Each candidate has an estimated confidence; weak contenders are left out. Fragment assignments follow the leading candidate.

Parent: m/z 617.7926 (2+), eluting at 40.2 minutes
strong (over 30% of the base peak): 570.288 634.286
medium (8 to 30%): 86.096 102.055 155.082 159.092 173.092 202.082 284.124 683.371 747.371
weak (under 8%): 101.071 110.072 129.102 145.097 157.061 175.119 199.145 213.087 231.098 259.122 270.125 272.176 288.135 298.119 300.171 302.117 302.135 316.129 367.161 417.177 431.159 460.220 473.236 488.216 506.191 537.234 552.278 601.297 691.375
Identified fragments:
imm. L/I	86.10
imm. E	102.06
y1-H2O	129.10
a2	145.10
b2-H2O	155.08
imm. W	159.09
b2	173.09
int TE-H2O	213.09
int TE	231.10
int WL-CO	272.18
b3-H2O	284.12
int EW-CO	288.14
int EW-H2O	298.12
int WL	300.17
int PGM(ox)	302.12
b3	302.14
int EW	316.13
int TEW	417.18
int PGM(ox)E	431.16
a4	460.22
y5-CH4SO	473.24
b4	488.22
y5	537.23
y6-CH4SO	570.29
b5	601.30
y6	634.29
y7-CH4SO	683.37
y7	747.37
Rank 1: ATEWLPGM(ox)EGK (confidence 99%)
Mods: oxidation on M8
Bond coverage: 5 of 10
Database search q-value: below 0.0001
Order not shown by the fragments: A1-T2, G7-K11

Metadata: The sample comes from Schistosoma mansoni. Sample details: material: esophageal fragment; time: adult, 45 days after mouse infection. Protein digestion was performed with trypsin.